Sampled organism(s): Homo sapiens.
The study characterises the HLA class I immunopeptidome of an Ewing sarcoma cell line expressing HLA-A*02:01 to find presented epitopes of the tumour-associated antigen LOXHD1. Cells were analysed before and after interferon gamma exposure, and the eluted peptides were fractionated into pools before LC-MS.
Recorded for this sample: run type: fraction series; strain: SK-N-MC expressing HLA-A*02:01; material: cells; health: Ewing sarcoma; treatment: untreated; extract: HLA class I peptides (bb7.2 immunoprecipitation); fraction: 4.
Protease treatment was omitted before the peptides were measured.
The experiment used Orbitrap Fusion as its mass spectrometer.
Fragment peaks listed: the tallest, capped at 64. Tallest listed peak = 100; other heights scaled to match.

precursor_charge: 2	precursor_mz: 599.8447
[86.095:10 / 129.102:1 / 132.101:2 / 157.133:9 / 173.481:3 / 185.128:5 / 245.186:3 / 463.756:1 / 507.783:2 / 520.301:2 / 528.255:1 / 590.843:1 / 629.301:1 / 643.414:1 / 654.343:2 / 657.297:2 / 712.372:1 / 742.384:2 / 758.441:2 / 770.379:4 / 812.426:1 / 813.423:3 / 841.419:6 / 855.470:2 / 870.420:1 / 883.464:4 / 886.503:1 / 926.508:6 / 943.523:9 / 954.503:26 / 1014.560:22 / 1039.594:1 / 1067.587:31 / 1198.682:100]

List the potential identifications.
* ALAGQDRELLL	near certain, 99%

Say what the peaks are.
86.095: L/I immonium, 132.101: y1, 157.133: a2, 185.128: b2, 245.186: y2, 463.756: y8-NH3²⁺, 507.783: y9²⁺, 590.843: prec-H2O²⁺, 643.414: y5, 712.372: b7, 758.441: y6, 813.423: a8, 841.419: b8, 886.503: y7, 926.508: a9, 943.523: y8, 954.503: b9, 1014.560: y9, 1039.594: a10, 1067.587: b10, 1198.682: prec

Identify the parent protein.
Ankyrin repeat domain-containing protein 13B (ANKRD13B, Q86YJ7), residues 210 to 220.